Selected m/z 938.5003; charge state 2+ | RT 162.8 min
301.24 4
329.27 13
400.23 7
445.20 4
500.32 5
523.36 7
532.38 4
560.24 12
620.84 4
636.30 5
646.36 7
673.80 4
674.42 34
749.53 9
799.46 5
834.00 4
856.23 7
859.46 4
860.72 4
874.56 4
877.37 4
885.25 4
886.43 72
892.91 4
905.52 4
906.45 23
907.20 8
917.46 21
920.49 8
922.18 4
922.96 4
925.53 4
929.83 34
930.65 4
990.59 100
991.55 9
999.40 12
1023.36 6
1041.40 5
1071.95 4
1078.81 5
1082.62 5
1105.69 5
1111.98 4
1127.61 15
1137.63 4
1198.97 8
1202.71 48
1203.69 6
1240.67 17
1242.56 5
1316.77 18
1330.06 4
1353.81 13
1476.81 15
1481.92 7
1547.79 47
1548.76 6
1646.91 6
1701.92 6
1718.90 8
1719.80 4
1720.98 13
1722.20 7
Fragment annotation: 523.36 is y4; 636.30 is y5 +L; 749.53 is y6 +L; 877.37 is y7 +Q; 990.59 is y8 +L; 1105.69 is y9 +D; 1202.71 is y10 +P; 1316.77 is y11 +N; 1476.81 is y12 +C[+57.0215]; 1547.79 is y13 +A; 329.27 is b1 +[+229.1629]-V; 400.23 is b2 +A; 560.24 is b3 +C[+57.0215]; 674.42 is b4 +N; 886.43 is b6 +PD; 999.40 is b7 +L; 1127.61 is b8 +Q; 1240.67 is b9 +L; 1353.81 is b10 +L; 1481.92 is b11 +Q; 1701.92 is b13 +GY; 859.46 is y7-H2O; 301.24 is a1; 532.38 is a3; 646.36 is a4; 929.83 is p-H2O²⁺; 991.55 is y8 13C; 1203.69 is y10 13C; 1548.76 is y13 13C
Best hit: [+229.1629]-VAC[+57.0215]NPDLQLLQGYR, 99%
Chemical formula: C79[13C]4H135N22[15N]O24S
Monoisotopic mass: 1874.9876 Da
Precursor error: -0.8 ppm
Share of listed intensity explained: 71%
Cleavages seen: 12 of 13
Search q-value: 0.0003
Source protein: Triokinase/FMN cyclase (Tkfc, Q4KLZ6)
Residues: 22-35
Taxon: Rattus norvegicus
Neutral mass: 1874.986 Da
Peptide ends: one end was not made by the enzyme
Order not fixed by the main ion series: G12-Y13

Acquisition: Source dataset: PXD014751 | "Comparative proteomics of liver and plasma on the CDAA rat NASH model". Organism(s): Rattus norvegicus. Recorded for this sample: strain: Han Wistar (RjHan:WI); time: 12 weeks on diet; diet: CDAA and CSAA animals mixed in one TMT plex. Protease: trypsin. Spectra were acquired by CID fragmentation; the instrument was Orbitrap Fusion Lumos. Fragment masses are of low resolution, good to about 0.5 m/z.